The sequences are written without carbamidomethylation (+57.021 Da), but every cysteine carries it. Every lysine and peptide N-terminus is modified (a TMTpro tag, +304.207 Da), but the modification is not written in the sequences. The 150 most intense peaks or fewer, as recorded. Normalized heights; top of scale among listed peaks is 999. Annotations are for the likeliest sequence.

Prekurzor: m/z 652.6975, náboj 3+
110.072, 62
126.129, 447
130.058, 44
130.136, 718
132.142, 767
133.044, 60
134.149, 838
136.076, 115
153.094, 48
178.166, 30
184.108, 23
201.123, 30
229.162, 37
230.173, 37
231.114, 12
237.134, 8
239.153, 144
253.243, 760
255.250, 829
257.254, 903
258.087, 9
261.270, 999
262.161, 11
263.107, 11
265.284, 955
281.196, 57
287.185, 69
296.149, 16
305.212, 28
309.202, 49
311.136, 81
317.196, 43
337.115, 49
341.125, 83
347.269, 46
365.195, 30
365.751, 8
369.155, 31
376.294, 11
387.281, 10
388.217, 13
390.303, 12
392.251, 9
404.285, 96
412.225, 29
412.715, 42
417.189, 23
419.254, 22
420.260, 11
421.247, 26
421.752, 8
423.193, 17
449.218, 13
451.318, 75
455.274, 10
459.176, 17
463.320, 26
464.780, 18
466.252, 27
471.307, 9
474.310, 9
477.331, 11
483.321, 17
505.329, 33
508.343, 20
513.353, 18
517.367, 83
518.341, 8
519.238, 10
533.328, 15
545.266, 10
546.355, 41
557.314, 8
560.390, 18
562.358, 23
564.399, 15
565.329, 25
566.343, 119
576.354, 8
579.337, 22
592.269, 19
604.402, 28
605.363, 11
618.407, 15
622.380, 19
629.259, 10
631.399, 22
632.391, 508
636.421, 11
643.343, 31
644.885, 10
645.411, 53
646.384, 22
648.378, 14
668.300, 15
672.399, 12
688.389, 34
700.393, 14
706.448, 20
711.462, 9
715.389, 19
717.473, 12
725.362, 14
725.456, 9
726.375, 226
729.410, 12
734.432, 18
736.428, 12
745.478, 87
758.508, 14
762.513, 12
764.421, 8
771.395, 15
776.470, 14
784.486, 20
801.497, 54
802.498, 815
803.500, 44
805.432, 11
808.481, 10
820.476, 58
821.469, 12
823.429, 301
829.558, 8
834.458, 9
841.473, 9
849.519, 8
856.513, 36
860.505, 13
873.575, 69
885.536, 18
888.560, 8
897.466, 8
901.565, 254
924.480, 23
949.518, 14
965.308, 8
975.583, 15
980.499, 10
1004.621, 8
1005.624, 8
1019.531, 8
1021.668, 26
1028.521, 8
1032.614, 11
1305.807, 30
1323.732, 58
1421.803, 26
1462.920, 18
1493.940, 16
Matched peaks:
126.13,reporter ion
130.14,reporter ion
132.14,reporter ion
133.04,Imm-C(cam)
134.15,reporter ion
305.21,cleaved tag
404.29,b1
412.23,y4^2
451.32,y1
517.37,b2
566.34,y2
604.40,a3
632.39,b3
726.38,y3
745.48,b4
784.49,b5-H2O
802.50,b5
803.50,b5+i
823.43,y4
873.58,a6
901.57,b6
924.48,y5
1032.61,b7
Best candidate: VIDLGVMTPCDK (near certain)
PTMs: only the fixed ones
Formula: C73[13C]14H148N16[15N]4O25S2
Calculated monoisotopic mass: 1955.0717 Da
Precursor error: -0.5 ppm
Cleavages seen: 11 of 11
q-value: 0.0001
Neutral mass: 1955.071 Da
Order taken from the database: none

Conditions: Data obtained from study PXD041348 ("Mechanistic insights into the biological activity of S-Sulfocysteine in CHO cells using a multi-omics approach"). Sampled organism(s): Cricetulus griseus. Sample details: run type: fraction series; strain: CHO-K1 GS; material: cells; extract: tryptic peptides, high pH reversed-phase fraction; fraction: fraction 3. Digestion enzyme: trypsin. Measured on timsTOF Pro.